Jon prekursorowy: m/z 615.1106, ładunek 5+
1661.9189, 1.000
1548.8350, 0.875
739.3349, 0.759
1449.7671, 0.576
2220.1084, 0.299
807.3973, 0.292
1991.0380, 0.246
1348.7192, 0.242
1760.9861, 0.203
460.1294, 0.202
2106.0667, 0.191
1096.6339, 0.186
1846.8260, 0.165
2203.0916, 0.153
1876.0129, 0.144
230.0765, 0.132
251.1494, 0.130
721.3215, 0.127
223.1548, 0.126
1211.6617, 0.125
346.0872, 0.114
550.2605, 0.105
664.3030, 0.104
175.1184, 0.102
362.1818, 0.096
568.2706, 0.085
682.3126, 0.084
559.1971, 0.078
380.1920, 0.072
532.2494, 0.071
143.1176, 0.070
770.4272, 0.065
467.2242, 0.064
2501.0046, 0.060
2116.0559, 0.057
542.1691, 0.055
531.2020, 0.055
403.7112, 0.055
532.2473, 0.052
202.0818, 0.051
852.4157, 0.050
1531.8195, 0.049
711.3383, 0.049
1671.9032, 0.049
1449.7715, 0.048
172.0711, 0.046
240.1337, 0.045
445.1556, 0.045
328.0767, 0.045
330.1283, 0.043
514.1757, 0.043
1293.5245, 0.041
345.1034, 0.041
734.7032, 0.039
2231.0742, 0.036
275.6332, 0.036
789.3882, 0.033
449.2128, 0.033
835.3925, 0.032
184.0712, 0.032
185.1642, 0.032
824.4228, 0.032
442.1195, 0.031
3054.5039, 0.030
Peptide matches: {"HIESTNGINDDDVIVTHDAVRPFLTHR": "99%"}
PTMs: none; Chemical formula: C132H207N41O44; Calculated monoisotopic mass: 3070.5221 Da; Precursor mass error: -1.8 ppm; Bond coverage: 19 of 26; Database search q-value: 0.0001; Source protein: Ribitol-5-phosphate cytidylyltransferase 1 (tarI1, Q99WW8); Residues: 94-120; Observed mass: 3070.517 Da
Labelled peaks:
- 172.0711: int NG
- 175.1184: y1
- 202.0818: int ND-28
- 223.1548: a2
- 230.0765: int ND
- 251.1494: b2
- 275.6332: b5-18(2+)
- 330.1283: int DDV
- 345.1034: int NDD
- 346.0872: int DDD
- 362.1818: b3-18
- 380.1920: b3
- 445.1556: int DDDV
- 449.2128: b4-18
- 460.1294: int NDDD
- 467.2242: b4
- 532.2473: b10-18(2+)
- 550.2605: b5-18
- 568.2706: b5
- 664.3030: b6-18
- 682.3126: b6
- 711.3383: a7
- 721.3215: b7-18
- 739.3349: b7
- 770.4272: y6
- 824.4228: a8
- 835.3925: b8-17
- 852.4157: b8
- 1096.6339: y9
- 1211.6617: y10
- 1293.5245: b12-18
- 1348.7192: y11
- 1449.7715: y12
- 1531.8195: y13-17
- 1548.8350: y13
- 1661.9189: y14
- 1760.9861: y15
- 1876.0129: y16
- 1991.0380: y17
- 2106.0667: y18
- 2203.0916: y19-17
- 2220.1084: y19

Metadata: Sample origin: Staphylococcus aureus. Sample conditions: extract: insoluble protein fraction, trypsin digest. Digestion protease: trypsin. Acquired on Q Exactive.